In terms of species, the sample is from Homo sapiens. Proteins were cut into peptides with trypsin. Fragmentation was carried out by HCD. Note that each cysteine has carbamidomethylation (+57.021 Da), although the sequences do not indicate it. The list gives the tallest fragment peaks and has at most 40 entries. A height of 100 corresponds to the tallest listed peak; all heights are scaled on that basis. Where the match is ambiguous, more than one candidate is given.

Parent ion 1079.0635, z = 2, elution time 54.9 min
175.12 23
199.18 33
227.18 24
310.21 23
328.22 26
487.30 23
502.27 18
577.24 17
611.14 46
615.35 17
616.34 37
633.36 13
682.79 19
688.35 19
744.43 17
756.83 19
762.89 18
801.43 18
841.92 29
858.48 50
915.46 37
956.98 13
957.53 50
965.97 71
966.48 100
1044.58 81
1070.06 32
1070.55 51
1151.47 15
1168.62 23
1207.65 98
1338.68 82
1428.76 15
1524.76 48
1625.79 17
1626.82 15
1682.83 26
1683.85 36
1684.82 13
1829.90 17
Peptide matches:
* LITFGTWMYSVNKEQLAR	very strong
Mods: none
Theoretical neutral mass: 2156.1088 Da
Precursor error: +1.7 ppm
Cleavages seen: 14 of 17
Protein: Baculoviral IAP repeat-containing protein 8 (BIRC8, Q96P09)
Residues: 8-25
Protein's organism: Homo sapiens
Precursor neutral mass: 2156.112 Da
Order taken from the database: Q15-A17
Marked peaks:
966.48 y16^2 isotope
1207.65 y10
1338.68 y11
1044.58 y9
965.97 y16^2
1070.55 prec-NH3^2
858.48 y7
957.53 y8
1524.76 y12
616.34 y5
915.46 y15^2
1683.85 y14 isotope
199.18 a2
1070.06 prec-H2O^2
841.92 y14^2
1682.83 y14
328.22 b3
227.18 b2
310.21 b3-H2O
487.30 y4
175.12 y1
762.89 y12^2
801.43 b7-H2O
1829.90 y15
1625.79 y13
744.43 y6
615.35 b6-H2O
956.98 y16-H2O^2
633.36 b6